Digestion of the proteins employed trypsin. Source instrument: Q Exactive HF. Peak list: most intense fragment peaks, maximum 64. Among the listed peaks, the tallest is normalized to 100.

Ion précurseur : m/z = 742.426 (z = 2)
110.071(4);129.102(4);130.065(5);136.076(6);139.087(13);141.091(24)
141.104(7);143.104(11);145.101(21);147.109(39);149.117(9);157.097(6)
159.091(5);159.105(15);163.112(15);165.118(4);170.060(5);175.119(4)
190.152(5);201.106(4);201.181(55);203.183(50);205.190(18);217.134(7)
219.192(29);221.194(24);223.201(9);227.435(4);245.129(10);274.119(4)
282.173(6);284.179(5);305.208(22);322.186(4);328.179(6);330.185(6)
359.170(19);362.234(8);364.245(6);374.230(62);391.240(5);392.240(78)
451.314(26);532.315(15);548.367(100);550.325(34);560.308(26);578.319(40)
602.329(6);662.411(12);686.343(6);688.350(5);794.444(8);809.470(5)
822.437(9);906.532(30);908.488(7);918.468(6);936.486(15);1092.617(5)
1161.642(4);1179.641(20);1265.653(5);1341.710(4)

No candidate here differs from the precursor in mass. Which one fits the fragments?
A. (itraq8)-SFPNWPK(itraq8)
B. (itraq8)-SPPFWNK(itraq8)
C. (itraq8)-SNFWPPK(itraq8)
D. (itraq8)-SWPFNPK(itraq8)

D

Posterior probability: 99%
Fragment ions:
159.091,immonium W
305.208,cleaved tag
359.170,int PFN
364.245,a1+
392.240,b1+
451.314,y1+
548.367,y2+
550.325,a2+
560.308,b2-H2O+
578.319,b2+
662.411,y3+
794.444,a4+
809.470,y4+
822.437,b4+
906.532,y5+
908.488,a5+
918.468,b5-H2O+
936.486,b5+
1092.617,y6+